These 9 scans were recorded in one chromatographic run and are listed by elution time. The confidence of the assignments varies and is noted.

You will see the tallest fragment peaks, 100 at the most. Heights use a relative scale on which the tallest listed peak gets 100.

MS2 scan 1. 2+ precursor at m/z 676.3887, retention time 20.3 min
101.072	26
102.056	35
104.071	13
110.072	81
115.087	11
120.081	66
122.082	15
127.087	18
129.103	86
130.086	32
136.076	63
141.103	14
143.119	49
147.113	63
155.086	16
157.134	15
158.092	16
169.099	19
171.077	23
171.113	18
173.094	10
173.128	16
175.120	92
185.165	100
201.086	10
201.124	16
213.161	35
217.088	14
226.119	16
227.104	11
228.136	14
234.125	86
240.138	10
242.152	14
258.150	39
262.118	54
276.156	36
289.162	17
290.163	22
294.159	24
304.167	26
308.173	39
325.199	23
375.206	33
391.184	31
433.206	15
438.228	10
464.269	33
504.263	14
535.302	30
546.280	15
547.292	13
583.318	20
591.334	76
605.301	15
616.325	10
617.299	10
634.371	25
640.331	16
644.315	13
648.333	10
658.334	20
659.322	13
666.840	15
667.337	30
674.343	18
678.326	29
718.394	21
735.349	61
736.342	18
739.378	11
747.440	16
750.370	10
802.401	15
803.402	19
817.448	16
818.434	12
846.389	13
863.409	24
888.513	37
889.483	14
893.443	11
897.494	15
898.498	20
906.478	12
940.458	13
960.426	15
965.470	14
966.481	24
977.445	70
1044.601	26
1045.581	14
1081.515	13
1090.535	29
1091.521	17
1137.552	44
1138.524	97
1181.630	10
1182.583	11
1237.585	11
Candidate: AVHK(+27.99)AVLTIDEK (0.90)
Chemical formula: C60H102N16O19
Monoisotopic mass: 1350.7507 Da
Order not shown by the fragments: A1-V2
Peak annotations:
102.056: Imm-E
110.072: Imm-H
129.103: y1-H2O
130.086: y1-NH3
143.119: a2
147.113: y1
171.113: b2
258.150: y2-H2O
276.156: y2
290.163: b3-H2O
308.173: b3
391.184: y3
464.269: b4
504.263: y4
535.302: b5
591.334: y10 2+
634.371: b6
718.394: y6
747.440: b7
888.513: y8
1044.601: y9
1181.630: y10

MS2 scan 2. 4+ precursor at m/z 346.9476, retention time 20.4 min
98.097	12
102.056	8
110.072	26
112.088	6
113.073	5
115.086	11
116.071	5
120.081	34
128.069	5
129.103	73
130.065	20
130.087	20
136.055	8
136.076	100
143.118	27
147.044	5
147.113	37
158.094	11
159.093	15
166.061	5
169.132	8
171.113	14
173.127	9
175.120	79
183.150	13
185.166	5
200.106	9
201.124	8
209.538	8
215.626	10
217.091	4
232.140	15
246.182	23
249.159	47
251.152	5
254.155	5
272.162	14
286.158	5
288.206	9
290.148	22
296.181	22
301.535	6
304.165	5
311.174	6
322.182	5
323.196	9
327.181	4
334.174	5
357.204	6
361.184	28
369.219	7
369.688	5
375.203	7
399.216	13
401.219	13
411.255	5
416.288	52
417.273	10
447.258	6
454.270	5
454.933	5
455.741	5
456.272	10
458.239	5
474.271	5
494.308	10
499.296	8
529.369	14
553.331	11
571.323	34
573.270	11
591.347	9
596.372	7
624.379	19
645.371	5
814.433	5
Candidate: K(+14.02)EWDLKPIADR (0.55); or KE(+14.02)WDLKPIADR (0.30)
The fragments leave the site open.
Peak annotations, taking the likeliest candidate:
102.056: Imm-E
112.088: Imm-R-NH3
128.069: b2-NH3 2+
158.094: y1-NH3
159.093: Imm-W
175.120: y1
272.162: b2
290.148: y2
361.184: y3
399.216: b6-NH3 2+
454.270: int. DLKP
458.239: b3
474.271: y4
571.323: y5
573.270: b4

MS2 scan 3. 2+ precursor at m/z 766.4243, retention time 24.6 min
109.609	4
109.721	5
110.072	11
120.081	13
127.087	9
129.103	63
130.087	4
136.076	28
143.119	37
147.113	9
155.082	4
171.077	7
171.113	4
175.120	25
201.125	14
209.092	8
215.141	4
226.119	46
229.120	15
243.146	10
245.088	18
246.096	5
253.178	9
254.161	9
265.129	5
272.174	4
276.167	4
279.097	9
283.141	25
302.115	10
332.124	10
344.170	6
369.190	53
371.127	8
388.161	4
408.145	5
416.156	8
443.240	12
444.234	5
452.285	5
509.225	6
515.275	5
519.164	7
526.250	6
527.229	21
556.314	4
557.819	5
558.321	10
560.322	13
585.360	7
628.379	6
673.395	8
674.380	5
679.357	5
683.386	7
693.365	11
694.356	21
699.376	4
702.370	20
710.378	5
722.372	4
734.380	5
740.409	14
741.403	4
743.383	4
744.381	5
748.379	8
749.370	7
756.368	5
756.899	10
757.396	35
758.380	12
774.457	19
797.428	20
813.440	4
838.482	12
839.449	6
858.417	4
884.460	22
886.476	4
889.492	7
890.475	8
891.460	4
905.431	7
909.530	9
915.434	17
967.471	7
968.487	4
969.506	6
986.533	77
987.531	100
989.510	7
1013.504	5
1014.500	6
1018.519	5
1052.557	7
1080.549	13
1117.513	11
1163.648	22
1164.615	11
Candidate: RPDPIDWSLK(+14.02)YK (0.90)
Chemical formula: C72H110N18O19
Monoisotopic mass: 1530.8195 Da
Order not shown by the fragments: R1-P2, P4-D6, W7-S8, K10-Y11
Peak annotations:
129.103: y1-H2O
130.087: y1-NH3
136.076: Imm-Y
147.113: y1
254.161: b2
369.190: b3
452.285: y3
679.357: y11-H2O 2+
693.365: b11 2+
694.356: b6
838.482: y6
967.471: b8
1052.557: a9
1080.549: b9
1163.648: y9

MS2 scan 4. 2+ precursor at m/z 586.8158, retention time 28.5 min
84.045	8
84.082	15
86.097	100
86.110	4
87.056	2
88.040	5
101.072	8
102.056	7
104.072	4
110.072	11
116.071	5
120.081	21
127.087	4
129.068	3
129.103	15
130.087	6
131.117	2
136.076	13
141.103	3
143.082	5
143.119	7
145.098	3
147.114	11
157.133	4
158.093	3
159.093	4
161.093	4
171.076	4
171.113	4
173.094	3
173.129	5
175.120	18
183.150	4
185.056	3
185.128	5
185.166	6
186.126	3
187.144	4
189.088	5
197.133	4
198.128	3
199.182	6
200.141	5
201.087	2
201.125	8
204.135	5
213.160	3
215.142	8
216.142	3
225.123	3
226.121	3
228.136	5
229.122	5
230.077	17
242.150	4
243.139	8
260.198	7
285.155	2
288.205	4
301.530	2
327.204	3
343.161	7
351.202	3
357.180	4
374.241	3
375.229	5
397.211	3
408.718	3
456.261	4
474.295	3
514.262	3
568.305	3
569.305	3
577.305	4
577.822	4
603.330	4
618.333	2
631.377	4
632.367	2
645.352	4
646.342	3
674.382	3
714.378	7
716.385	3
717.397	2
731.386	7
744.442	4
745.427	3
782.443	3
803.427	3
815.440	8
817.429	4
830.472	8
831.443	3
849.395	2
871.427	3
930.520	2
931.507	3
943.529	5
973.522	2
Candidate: NN(+0.98)LVQEVDLK (0.55); or N(+0.98)NLVQEVDLK (0.40)
The fragments leave the site open.
Peak annotations, taking the likeliest candidate:
84.045: Imm-E-H2O
84.082: Imm-K-NH3
86.097: Imm-L/I
87.056: a1
88.040: Imm-D
101.072: Imm-Q
102.056: Imm-E
129.103: y1-H2O
130.087: y1-NH3
147.114: y1
230.077: b2
260.198: y2
343.161: b3
357.180: int. VQE
375.229: y3
474.295: y4
603.330: y5
714.378: y6-NH3
731.386: y6
830.472: y7
943.529: y8

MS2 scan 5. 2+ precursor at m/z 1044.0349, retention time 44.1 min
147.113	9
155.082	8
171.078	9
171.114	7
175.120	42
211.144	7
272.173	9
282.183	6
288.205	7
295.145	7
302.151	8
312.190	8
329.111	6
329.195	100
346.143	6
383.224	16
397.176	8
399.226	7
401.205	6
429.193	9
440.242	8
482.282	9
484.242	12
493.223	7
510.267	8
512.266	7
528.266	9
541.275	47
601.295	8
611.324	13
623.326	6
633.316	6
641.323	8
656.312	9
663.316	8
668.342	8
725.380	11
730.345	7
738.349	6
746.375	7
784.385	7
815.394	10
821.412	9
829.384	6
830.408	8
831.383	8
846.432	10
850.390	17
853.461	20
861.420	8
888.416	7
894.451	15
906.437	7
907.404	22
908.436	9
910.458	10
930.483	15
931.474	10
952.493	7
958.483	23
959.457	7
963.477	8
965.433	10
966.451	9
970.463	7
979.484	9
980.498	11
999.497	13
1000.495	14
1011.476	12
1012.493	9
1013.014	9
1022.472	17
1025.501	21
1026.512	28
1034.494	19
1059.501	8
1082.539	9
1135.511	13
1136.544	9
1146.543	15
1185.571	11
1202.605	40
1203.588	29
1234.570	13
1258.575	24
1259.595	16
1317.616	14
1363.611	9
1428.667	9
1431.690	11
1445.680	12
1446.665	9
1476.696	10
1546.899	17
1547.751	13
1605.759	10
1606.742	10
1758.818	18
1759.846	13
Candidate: TPLAVELEVLDGH(+57.02)DPDPGR (0.60); or TPLAVELEVLDGHD(+57.02)PDPGR (0.10)
The fragments leave the site open.
Peak annotations, taking the likeliest candidate:
171.114: a2
175.120: y1
282.183: int. PLA
312.190: b3
329.195: y3
383.224: b4
541.275: y5
656.312: y6
730.345: y13-NH3 2+
850.390: y7
853.461: b8
888.416: y16 2+
907.404: y8
1135.511: y10
1234.570: y11
1363.611: y12
1476.696: y13
1605.759: y14
1758.818: y16-NH3

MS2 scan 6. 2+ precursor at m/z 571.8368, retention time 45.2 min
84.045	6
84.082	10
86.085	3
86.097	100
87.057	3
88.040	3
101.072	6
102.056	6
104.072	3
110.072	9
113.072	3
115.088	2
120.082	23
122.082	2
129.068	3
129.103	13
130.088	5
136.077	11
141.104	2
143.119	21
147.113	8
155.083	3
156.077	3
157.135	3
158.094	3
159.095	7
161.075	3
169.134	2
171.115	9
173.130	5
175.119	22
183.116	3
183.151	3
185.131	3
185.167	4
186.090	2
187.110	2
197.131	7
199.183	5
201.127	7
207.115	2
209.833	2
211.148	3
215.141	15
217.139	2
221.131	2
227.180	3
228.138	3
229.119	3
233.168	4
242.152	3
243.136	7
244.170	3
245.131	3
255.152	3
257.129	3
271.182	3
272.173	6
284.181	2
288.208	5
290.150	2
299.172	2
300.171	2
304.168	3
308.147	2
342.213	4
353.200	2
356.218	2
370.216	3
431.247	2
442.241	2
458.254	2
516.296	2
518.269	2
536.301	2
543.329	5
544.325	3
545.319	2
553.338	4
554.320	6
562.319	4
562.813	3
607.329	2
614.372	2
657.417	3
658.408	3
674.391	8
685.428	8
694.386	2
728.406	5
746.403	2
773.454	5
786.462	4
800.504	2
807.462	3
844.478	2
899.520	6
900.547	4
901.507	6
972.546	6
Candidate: GLAGAVSE(+57.02)LLR (0.70)
Peak annotations:
86.097: Imm-L/I
143.119: a2
158.094: y1-NH3
171.115: b2
175.119: y1
242.152: b3
271.182: y2-NH3
288.208: y2
299.172: b4
342.213: a5
370.216: b5
543.329: y10 2+
674.391: y5
773.454: y6
844.478: y7
901.507: y8
972.546: y9

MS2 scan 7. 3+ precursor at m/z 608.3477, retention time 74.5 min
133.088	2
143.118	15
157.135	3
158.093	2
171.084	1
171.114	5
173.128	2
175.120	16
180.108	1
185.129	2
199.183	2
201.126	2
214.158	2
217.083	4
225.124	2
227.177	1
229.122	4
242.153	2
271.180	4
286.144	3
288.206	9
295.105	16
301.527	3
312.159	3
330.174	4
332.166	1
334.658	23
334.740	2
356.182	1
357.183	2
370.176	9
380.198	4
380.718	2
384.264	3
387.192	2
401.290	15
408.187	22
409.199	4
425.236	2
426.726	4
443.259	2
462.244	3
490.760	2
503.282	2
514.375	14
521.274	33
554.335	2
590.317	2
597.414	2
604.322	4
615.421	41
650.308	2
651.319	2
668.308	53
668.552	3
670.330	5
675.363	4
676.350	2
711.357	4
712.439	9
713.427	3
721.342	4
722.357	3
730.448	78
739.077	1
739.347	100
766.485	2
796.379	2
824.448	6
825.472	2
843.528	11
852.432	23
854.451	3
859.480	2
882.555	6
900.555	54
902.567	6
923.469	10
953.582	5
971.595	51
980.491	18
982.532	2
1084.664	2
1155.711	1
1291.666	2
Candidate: (+27.99)-EHLLM(+15.99)ALAGIDTLLIR (0.90)
Chemical formula: C81H139N21O24S
Monoisotopic mass: 1822.0023 Da
Order not shown by the fragments: E1-H2
Peak annotations:
143.118: int. GI-CO
157.135: int. AL-CO
158.093: y1-NH3
171.114: int. GI
175.120: y1
185.129: int. AL
199.183: int. LL-CO
217.083: int. DT
227.177: int. LL
271.180: y2-NH3
288.206: y2
295.105: b2
332.166: int. LM(+15.99)A
334.658: b5 2+
370.176: b6 2+
380.198: a3
384.264: y3-NH3
401.290: y3
408.187: b3
426.726: b7 2+
462.244: b8 2+
514.375: y4
521.274: b4
597.414: y5-H2O
615.421: y5
650.308: b5-H2O
668.308: b5
711.357: a6
712.439: y6-H2O
713.427: y6-NH3
721.342: b6-H2O
730.448: y6
739.347: b6
843.528: y7
852.432: b7
882.555: y8-H2O
900.555: y8
923.469: b8
953.582: y9-H2O
971.595: y9
980.491: b9
1084.664: y10
1155.711: y11

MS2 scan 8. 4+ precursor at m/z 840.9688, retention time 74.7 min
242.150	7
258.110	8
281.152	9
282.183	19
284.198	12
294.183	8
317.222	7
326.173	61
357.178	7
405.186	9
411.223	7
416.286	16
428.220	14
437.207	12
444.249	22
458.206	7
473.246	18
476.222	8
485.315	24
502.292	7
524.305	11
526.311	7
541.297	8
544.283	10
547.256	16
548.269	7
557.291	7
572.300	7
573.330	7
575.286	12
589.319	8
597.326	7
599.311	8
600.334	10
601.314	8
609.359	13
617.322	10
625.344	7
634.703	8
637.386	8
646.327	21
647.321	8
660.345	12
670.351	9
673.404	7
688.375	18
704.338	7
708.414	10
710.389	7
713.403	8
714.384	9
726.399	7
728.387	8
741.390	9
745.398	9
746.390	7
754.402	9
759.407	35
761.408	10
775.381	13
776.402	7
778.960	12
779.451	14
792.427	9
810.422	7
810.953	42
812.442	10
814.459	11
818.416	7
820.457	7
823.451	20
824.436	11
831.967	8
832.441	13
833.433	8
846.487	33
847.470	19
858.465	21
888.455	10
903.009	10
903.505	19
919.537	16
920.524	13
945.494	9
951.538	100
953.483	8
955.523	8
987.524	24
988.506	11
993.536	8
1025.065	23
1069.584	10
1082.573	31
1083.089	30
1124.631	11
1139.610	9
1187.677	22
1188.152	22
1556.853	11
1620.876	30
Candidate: IVAFADAAVEPIDFPIAPVYAASM(+15.99)VLK(+14.02)DVGLK (0.25); or IVAFADAAVEPIDFPIAPVYAASM(+15.99)VLKD(+14.02)VGLK (0.05)
The fragments leave the site open.
Peak annotations, taking the likeliest candidate:
242.150: int. AAV
258.110: int. ADA
282.183: int. PIA
284.198: b3
317.222: y3
326.173: int. VEP
357.178: int. DAAV
416.286: y4
599.311: b6-H2O
617.322: b6
634.703: y18 3+
670.351: b7-H2O
688.375: b7
741.390: b8-H2O
759.407: b8
810.953: y15 2+
846.487: y16 2+
858.465: b9
903.009: y17 2+
903.505: y17 2+ M+1
919.537: y18-CH4SO 2+
951.538: y18 2+
987.524: b10
1025.065: y19 2+
1082.573: y20 2+
1187.677: y22 2+
1620.876: y15

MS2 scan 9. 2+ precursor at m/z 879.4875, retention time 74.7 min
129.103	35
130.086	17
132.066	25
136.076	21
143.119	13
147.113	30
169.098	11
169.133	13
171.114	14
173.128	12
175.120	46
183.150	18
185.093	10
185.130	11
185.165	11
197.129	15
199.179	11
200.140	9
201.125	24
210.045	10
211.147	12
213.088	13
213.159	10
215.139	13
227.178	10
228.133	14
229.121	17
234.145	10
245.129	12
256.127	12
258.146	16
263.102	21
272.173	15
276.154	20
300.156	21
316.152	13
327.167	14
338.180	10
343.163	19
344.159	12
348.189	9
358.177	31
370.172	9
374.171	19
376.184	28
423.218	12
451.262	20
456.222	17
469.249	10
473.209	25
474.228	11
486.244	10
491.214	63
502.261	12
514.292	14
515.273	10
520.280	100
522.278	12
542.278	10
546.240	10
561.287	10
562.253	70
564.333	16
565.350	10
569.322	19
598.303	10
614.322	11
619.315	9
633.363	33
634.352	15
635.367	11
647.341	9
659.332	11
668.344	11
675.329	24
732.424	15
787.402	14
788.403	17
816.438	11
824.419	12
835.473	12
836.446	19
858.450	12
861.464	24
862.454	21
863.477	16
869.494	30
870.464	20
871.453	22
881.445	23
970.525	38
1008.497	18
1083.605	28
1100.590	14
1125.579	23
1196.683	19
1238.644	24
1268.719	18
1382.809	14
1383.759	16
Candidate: (+27.99)-FSLDALITHVLPFEK (0.90)
Chemical formula: C84H128N18O23
Monoisotopic mass: 1756.9400 Da
Order not shown by the fragments: F1-S2
Peak annotations:
129.103: y1-H2O
130.086: y1-NH3
147.113: y1
258.146: y2-H2O
263.102: b2
276.154: y2
300.156: int. LDA
338.180: int. THV
348.189: a3
358.177: b3-H2O
374.171: int. PFE
376.184: b3
423.218: y3
451.262: int. ITHV
473.209: b4-H2O
491.214: b4
502.261: y4-H2O
520.280: y4
562.253: b5
633.363: y5
675.329: b6
732.424: y6
788.403: b7
869.494: y7
870.464: precursor-H2O 2+
871.453: b8-H2O
970.525: y8
1008.497: b9-H2O
1083.605: y9
1125.579: b10
1196.683: y10

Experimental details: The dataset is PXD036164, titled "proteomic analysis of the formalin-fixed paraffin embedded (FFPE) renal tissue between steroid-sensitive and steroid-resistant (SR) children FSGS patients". This one is from Homo sapiens. Sample conditions: material: kidney biopsy, formalin-fixed paraffin-embedded; clinical group: focal segmental glomerulosclerosis (children). Digestion: trypsin. For these measurements the instrument was Q Exactive HF and fragmentation was done by HCD.